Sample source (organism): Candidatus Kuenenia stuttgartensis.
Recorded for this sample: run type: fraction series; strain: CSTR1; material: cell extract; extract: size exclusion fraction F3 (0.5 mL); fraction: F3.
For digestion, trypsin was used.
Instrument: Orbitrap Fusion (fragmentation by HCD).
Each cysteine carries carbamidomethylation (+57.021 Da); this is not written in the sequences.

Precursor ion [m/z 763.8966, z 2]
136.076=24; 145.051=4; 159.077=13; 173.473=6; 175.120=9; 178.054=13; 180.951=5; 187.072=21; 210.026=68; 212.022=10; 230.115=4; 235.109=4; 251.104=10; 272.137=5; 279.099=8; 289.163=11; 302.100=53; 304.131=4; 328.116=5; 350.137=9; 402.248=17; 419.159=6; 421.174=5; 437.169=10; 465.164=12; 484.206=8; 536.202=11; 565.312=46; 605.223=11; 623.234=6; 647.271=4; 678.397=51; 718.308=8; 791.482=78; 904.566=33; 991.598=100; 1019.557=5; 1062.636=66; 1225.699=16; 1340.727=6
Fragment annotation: 175.120 is y1 | 289.163 is y2 | 402.248 is y3 | 565.312 is y4 | 678.397 is y5 | 791.482 is y6 | 904.566 is y7 | 991.598 is y8 | 1062.636 is y9 | 1225.699 is y10 | 1340.727 is y11 | 187.072 is b2 | 302.100 is b3 | 465.164 is b4 | 536.202 is b5 | 623.234 is b6 | 272.137 is y2-NH3 | 605.223 is b6-H2O | 718.308 is b7-H2O | 159.077 is a2 | 437.169 is a4 | 235.109 is internal-YA | 251.104 is internal-DY-CO | 279.099 is internal-DY | 350.137 is internal-ADY | 421.174 is internal-ADYA | 136.076 is immonium Y
Peptide call: DADYASILLYLNR (near certain, 99%)
Modified residues: none; Formula: C69H107N17O22; Precursor mass error: +0.6 ppm; Intensity explained: 82%; Bond coverage: 11 of 12; Measured neutral mass: 1525.779 Da